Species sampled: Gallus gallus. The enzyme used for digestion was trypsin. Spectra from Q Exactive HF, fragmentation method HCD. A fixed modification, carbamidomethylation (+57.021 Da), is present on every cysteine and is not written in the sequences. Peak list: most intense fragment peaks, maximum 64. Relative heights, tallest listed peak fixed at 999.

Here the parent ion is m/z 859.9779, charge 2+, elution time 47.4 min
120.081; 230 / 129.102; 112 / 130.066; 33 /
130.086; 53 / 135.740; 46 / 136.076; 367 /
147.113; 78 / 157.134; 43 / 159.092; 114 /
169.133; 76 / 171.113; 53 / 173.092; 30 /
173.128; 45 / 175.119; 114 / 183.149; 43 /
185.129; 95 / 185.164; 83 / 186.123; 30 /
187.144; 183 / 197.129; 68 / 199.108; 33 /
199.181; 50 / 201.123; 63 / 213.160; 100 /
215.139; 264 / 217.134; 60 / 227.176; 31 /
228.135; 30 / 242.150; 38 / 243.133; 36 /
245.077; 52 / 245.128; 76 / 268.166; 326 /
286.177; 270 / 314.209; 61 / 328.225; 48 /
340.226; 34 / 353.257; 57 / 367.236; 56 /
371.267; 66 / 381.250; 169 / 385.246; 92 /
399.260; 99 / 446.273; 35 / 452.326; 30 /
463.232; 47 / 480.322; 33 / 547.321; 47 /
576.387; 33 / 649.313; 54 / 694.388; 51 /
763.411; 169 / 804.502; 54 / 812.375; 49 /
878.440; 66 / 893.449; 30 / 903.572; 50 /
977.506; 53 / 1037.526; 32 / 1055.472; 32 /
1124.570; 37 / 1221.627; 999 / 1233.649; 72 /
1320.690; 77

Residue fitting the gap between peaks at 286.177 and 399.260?
The gap equals 113.083 and corresponds to leucine or isoleucine (L/I), which has a residue mass of 113.084.

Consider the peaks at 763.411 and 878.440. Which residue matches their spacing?
The separation is 115.029, consistent with aspartate (D) at residue mass 115.027.

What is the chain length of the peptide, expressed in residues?
It has 15 residues.

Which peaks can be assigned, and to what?
120.081 = immonium F, 157.134 = a2, 169.133 = int. VP-CO, 173.092 = int. AT, 175.119 = y1, 185.129 = b2, 185.164 = int. LV-CO, 197.129 = int. VP, 213.160 = int. LV, 217.134 = int. PF-CO, 242.150 = int. QL, 243.133 = int. LE, 245.128 = int. PF, 268.166 = b3-H2O, 286.177 = b3, 314.209 = int. TLV, 371.267 = a4, 381.250 = b4-H2O, 385.246 = int. ATLV, 399.260 = b4, 480.322 = b5-H2O, 763.411 = y6, 878.440 = y7, 977.506 = y8, 1124.570 = y9, 1221.627 = y10, 1320.690 = y11

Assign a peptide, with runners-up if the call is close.
LATLVPFVDAFQLER 99%
Probably mixed in: TLILSLDPVTVEDQGWYWCGVK (3+), giving 147.113 = y1, 215.139 = b2, 328.225 = b3, 463.232 = y4, 649.313 = y5, 812.375 = y6, 1055.472 = y8